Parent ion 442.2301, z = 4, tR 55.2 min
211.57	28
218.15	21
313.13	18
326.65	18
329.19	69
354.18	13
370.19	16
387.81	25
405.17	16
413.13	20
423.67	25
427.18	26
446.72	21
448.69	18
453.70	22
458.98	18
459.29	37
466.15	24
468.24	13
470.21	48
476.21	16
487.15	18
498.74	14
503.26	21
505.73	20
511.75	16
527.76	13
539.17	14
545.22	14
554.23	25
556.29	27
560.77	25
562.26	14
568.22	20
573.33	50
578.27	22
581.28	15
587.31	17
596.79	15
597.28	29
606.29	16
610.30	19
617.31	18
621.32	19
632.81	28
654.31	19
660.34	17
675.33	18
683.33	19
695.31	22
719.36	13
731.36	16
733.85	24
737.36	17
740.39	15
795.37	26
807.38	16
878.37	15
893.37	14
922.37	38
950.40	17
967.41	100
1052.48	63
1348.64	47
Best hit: TSLVEGVENILNLQAK with a calcium ion in place of two protons (+37.947 Da) (unlocalised)
Probability: 0.40
Close rivals: anything else, probability 0.60
Measured neutral mass: 1764.891 Da
Fragment annotation:
  218.15 y2
  329.19 y3-NH3
  459.29 y4
  568.22 b5
  573.33 y5
  683.33 y12++
  950.40 b9-NH3
  967.41 b9
  1348.64 y12-NH3

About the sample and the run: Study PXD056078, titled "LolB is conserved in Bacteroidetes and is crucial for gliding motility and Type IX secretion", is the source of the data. Biological source: Flavobacterium johnsoniae. The enzyme used for digestion was trypsin. Analysis was carried out on timsTOF Pro.